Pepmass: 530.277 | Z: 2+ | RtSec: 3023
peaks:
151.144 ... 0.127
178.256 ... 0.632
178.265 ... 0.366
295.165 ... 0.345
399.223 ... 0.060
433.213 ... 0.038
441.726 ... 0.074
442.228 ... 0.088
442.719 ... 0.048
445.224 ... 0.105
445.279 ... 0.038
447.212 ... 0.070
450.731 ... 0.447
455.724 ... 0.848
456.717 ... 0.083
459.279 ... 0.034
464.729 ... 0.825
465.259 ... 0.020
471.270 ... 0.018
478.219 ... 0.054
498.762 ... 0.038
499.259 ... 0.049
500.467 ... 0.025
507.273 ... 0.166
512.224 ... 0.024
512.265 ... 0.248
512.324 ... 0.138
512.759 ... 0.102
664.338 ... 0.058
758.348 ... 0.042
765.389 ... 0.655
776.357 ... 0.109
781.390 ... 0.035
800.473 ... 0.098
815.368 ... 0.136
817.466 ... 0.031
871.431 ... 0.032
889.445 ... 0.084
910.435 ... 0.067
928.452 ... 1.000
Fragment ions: 295.17: y2, 399.22: b4, 445.22: y7(2+), 455.72: b8-H2O(2+), 464.73: b8(2+), 664.34: b6, 758.35: y6-H2O, 765.39: b7, 776.36: y6, 871.43: y7-H2O, 889.45: y7, 910.44: b8-H2O, 928.45: b8
Suggested sequence: GLIDHQTYL
Estimated probability: 99%
PTMs: none; Formula: C48H74N12O15; Monoisotopic mass: 1058.5397 Da; Explained intensity: 57%; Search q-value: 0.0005

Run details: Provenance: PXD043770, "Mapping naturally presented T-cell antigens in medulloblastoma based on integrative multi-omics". Derived from Homo sapiens. Sample details: material: brain tumor tissue; clinical group: medulloblastoma; extract: HLA class I immunoprecipitation (W6/32). Take into account that no protease digestion was applied to these peptides. Fragmentation: CID; instrument: Orbitrap Fusion Lumos.